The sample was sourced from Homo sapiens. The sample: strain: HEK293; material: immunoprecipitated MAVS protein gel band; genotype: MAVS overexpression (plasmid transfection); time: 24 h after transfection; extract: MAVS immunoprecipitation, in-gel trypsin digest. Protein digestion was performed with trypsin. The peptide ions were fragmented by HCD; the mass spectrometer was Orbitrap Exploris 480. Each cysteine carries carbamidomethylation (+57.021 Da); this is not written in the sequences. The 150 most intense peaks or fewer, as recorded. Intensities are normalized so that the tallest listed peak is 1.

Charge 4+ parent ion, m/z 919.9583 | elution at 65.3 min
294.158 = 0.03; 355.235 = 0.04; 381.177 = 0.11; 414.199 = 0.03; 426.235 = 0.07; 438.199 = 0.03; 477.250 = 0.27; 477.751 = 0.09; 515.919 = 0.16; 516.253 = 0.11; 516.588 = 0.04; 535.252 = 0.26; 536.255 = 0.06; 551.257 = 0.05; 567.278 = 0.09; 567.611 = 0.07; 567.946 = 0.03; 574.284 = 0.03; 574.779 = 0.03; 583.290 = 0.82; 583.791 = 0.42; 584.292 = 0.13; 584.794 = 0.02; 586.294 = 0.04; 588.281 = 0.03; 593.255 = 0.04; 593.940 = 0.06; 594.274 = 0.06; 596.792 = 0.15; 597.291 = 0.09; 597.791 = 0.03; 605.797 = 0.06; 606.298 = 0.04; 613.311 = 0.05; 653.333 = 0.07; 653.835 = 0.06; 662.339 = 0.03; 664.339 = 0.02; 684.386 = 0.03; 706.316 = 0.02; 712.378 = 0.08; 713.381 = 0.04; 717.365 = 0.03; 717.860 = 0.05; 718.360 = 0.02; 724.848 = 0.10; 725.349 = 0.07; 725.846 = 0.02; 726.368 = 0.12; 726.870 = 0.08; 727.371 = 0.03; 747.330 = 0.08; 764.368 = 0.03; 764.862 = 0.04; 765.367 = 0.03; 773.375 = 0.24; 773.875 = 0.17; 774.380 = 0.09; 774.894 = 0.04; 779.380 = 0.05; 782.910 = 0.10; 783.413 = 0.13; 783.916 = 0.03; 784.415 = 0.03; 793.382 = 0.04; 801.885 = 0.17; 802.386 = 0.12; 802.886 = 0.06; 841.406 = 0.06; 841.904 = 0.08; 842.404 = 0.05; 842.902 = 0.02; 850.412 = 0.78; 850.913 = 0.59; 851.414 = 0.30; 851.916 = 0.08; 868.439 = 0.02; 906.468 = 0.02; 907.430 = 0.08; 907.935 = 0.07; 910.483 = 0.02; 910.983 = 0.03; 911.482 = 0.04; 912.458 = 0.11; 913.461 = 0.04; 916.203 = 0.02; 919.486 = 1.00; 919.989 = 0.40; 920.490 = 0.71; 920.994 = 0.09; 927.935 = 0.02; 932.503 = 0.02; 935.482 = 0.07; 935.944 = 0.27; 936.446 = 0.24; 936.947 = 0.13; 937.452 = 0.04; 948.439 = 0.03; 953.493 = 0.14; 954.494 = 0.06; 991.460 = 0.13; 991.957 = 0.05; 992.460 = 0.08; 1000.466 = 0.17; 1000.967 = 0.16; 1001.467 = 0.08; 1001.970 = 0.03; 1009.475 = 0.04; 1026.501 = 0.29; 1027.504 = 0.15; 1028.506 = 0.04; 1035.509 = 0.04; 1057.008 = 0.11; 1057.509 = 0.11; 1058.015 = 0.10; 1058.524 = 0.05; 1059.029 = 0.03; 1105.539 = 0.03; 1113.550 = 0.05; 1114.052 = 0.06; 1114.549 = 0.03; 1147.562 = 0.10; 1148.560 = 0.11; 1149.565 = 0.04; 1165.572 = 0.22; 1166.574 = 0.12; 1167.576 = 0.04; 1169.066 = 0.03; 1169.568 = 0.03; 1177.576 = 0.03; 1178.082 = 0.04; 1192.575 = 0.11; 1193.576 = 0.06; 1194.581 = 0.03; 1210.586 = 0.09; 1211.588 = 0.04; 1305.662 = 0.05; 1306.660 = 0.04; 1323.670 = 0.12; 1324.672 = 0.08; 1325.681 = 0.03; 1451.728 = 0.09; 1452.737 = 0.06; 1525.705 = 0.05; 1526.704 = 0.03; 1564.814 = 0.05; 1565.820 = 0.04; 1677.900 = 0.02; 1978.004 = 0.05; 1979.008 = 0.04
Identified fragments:
- 583.290: y11²⁺
- 850.412: y17²⁺
- 850.913: y17²⁺+i
- 583.791: y11²⁺+i
- 851.414: y17²⁺+2i
- 1026.501: b10
- 477.250: y9²⁺
- 935.944: y19²⁺
- 535.252: internal PGPPAD
- 773.375: y15²⁺
- 936.446: y19²⁺+i
- 1165.572: y11
- 773.875: y15²⁺+i
- 1000.466: y20²⁺
- 801.885: y16²⁺
- 515.919: y15³⁺
- 1000.967: y20²⁺+i
- 1027.504: b10+i
- 596.792: b12-H2O²⁺
- 953.493: y9
- 991.460: y20-H2O²⁺
- 936.947: y19²⁺+2i
- 783.413: b8
- 584.292: y11²⁺+2i
- 1323.670: b13
- 802.386: y16²⁺+i
- 1166.574: y11+i
- 726.368: b14²⁺
- 381.177: internal PPAD
- 1148.560: y11-H2O+i
- 1192.575: b12-H2O
- 1057.509: y21²⁺+i
- 516.253: y15³⁺+i
- 1057.008: y21²⁺
- 912.458: b9
- 724.848: y14²⁺
- 782.910: b15²⁺
- 1147.562: y11-H2O
- 1058.015: y21²⁺+2i
- 774.380: y15²⁺+2i
- 477.751: y9²⁺+i
- 1451.728: b14
- 567.278: y17³⁺
- 1210.586: b12
- 597.291: b12-H2O²⁺+i
- 992.460: y20-H2O²⁺+2i
- 712.378: b7
- 726.870: b14²⁺+i
- 907.430: y18²⁺
- 841.904: y17-NH3²⁺
- 1324.672: b13+i
- 1001.467: y20²⁺+2i
- 851.916: y17²⁺+3i
- 725.349: y14²⁺+i
- 935.482: y9-H2O
- 653.333: b13-H2O²⁺
- 567.611: y17³⁺+i
- 426.235: internal PSIQ
- 907.935: y18²⁺+i
- 1193.576: b12-H2O+i
- 841.406: y17-H2O²⁺
- 1452.737: b14+i
- 653.835: b13-H2O²⁺+i
- 954.494: y9+i
- 536.255: internal PGPPAD+i
- 605.797: b12²⁺
- 802.886: y16²⁺+2i
- 1114.052: y22²⁺+i
- 1113.550: y22²⁺
- 1305.662: b13-H2O
- 1564.814: b15
- 1058.524: y21²⁺+3i
- 991.957: y20-H2O²⁺+i
- 842.404: y17-NH3²⁺+i
- 1978.004: b19
- 613.311: b6
- 717.860: b14-NH3²⁺
- 1211.588: b12+i
- 355.235: internal IQL
- 913.461: b9+i
- 764.862: y15-NH3²⁺
- 1149.565: y11-H2O+2i
- 1009.475: b10-NH3
- 1306.660: b13-H2O+i
- 937.452: y19²⁺+3i
- 606.298: b12²⁺+i
- 586.294: y5
- 1167.576: y11+2i
- 1565.820: b15+i
- 593.255: internal PPADPD
- 1028.506: b10+2i
- 516.588: y15³⁺+2i
- 1979.008: b19+i
- 713.381: b7+i
- 1178.082: y23²⁺+i
- 717.365: b14-H2O²⁺
- 1169.066: y23-NH3²⁺
- 1114.549: y22²⁺+2i
- 727.371: b14²⁺+2i
- 1177.576: y23²⁺
- 574.284: y11-H2O²⁺
- 1169.568: y23-NH3²⁺+i
- 1325.681: b13+2i
- 662.339: b13²⁺
- 574.779: y11-NH3²⁺
- 784.415: b8+i
- 764.368: y15-H2O²⁺
- 414.199: internal VAEN
- 567.946: y17³⁺+2i
- 597.791: b12-H2O²⁺+2i
- 765.367: y15-NH3²⁺+i
- 1194.581: b12-H2O+2i
- 684.386: a7
- 1001.970: y20²⁺+3i
- 842.902: y17-NH3²⁺+2i
- 1677.900: b16
- 725.846: y14²⁺+2i
- 584.794: y11²⁺+3i
- 718.360: b14-NH3²⁺+i
Likeliest peptide: GTFGIHVAENPSIQLLEGNPGPPADPDGGPRPQADR
Certainty: almost certain
PTMs: none | Formula: C159H246N48O53 | Calculated mass: 3675.8030 Da | Precursor error: +0.3 ppm | Backbone bonds with an ion: 19 of 35 | From protein: Mitochondrial antiviral-signaling protein (MAVS, Q7Z434) | Protein's organism: Homo sapiens | Peptide ends: one end was not made by the enzyme